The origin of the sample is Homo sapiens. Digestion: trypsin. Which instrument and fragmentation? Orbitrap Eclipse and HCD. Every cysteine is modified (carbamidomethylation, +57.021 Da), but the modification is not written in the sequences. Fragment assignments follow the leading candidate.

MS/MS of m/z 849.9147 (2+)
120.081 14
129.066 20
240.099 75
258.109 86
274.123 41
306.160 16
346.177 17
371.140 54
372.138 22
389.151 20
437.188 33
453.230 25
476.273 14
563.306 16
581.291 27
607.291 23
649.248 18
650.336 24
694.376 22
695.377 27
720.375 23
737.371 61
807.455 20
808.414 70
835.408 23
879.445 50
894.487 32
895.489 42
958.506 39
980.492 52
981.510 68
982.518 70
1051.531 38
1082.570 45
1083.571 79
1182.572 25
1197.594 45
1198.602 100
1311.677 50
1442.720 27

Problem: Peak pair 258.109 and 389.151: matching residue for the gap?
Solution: The gap equals 131.042 and corresponds to methionine (M), which has a residue mass of 131.040.

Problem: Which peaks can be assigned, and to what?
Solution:
ion	m/z
immonium F	120.081
b2-H2O	240.099
b2	258.109
y2	306.160
b3-H2O	371.140
b3	389.151
y3	453.230
y4	581.291
y5	694.376
y6	807.455
y7	894.487
y8	981.510
y8 isotope	982.518
y9	1082.570
y10	1197.594

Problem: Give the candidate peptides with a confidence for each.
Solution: EQMLDTSSLLQFMR
Conf.: 99%
Alternatives: nothing close
Another precursor seems to contribute: LCYVALDFEQEMATAASSSSLEK, 3+, precursor 850.73. Ions: b2 274.123, b3 437.188, y4 476.273, y5 563.306, b5 607.291, y6 650.336, b6 720.375, y7 737.371, b7 835.408, y9 879.445, y10 980.492, y11 1051.531, y12 1182.572